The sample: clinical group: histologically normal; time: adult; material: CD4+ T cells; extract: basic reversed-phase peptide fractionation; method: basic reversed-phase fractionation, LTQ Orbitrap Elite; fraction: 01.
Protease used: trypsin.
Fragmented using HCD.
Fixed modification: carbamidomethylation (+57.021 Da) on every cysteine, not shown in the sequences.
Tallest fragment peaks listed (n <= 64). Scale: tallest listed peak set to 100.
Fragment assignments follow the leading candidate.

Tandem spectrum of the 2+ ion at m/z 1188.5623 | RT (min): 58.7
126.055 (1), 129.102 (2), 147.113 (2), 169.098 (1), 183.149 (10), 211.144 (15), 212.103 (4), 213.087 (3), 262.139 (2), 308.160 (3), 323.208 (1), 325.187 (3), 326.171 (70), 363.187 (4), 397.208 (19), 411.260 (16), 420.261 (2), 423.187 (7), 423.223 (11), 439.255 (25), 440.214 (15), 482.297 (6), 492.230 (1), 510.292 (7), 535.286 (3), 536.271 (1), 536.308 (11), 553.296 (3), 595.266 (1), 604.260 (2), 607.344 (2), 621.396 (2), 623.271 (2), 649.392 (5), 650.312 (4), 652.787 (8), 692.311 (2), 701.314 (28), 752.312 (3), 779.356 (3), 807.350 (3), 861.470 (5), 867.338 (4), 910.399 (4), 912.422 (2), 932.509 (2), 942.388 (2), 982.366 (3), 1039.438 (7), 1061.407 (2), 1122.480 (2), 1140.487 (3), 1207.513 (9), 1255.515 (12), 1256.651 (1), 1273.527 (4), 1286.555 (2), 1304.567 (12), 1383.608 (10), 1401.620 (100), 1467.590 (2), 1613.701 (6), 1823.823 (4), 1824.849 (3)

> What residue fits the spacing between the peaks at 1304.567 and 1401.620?
Spacing 97.053 -> proline (P), residue mass 97.053.

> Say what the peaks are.
| m/z | ion |
|---|---|
| 147.113 | y1 |
| 262.139 | y2 |
| 363.187 | y3 |
| 492.230 | y4 |
| 623.271 | y5 |
| 752.312 | y6 |
| 867.338 | y7 |
| 982.366 | y8 |
| 1207.513 | y10 |
| 604.260 | y10++ |
| 1304.567 | y11 |
| 652.787 | y11++ |
| 1401.620 | y12 |
| 701.314 | y12++ |
| 1613.701 | y14 |
| 807.350 | y14++ |
| 1823.823 | y16 |
| 912.422 | y16++ |
| 212.103 | b2 |
| 325.187 | b3 |
| 440.214 | b4 |
| 553.296 | b5 |
| 129.102 | y1-H2O |
| 1286.555 | y11-H2O |
| 1383.608 | y12-H2O |
| 692.311 | y12-H2O++ |
| 535.286 | b5-H2O |
| 183.149 | internal-PL-CO |
| 211.144 | internal-PL |
| 213.087 | internal-PD |
| 323.208 | internal-PPK |
| 326.171 | internal-PLD |
| 420.261 | internal-PPPK |
| 423.223 | internal-PIPD |
| 439.255 | internal-PLDI |
| 536.308 | internal-PLDIP |
| 649.392 | internal-PLDIPI |
| 650.312 | internal-PPPKDD |

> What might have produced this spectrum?
[Carbamyl]-APLDIPIPDPPPKDDEMETDK
Confidence: 99%
Close rivals: none in contention

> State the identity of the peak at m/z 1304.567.
Peak m/z 1304.567 -> y11: the last 11 residues (PPKDDEMETDK), charge 1+.

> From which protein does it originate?
Proteasome activator complex subunit 2 (PSME2, Q9UL46), residues 62 to 82.

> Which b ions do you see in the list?
b2, b3, b4 and b5.

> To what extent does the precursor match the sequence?
From the calculated m/z, 1188.5674, an error of -4.3 ppm follows.